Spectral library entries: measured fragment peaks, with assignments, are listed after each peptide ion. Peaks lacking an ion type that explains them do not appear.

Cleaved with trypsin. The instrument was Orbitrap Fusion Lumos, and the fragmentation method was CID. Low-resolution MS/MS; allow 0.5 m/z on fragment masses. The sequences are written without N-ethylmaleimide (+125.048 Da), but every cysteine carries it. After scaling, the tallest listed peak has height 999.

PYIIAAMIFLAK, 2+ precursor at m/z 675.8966
261.17 544 b2
374.15 475 b3
478.18 433 y4
487.22 302 b4
591.30 342 y5
611.33 247 b6-H2O
627.31 356 y11++
629.29 343 b6
666.54 999 precursor-H2O++
722.21 406 y6
793.43 989 y7
864.22 878 y8
873.24 417 b8
977.45 914 y9
1090.40 662 y10
ID confidence: confident, 99%

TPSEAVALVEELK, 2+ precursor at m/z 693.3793
260.17 56 y2
286.11 25 b3
371.13 62 y3-H2O
387.15 30 a4
389.02 41 y3
397.07 90 b4-H2O
415.04 107 b4
457.96 40 a5
468.03 127 b5-H2O
486.05 179 b5
500.23 34 y4-H2O
518.11 313 y4
557.09 59 a6
566.95 194 b6-H2O
585.08 213 b6
617.12 308 y5
618.07 27 y5 13C
638.11 128 b7-H2O
642.63 298 y12++
656.20 135 b7
684.25 157 precursor-H2O++
730.23 477 y6
769.04 114 b8
801.20 999 y7
802.09 52 y7 13C
868.21 161 b9
900.44 820 y8
971.44 685 y9
997.48 85 b10
1100.44 163 y10
1108.31 38 b11-H2O
1126.53 103 b11
1187.56 399 y11
1239.36 31 b12
ID confidence: confident, 99%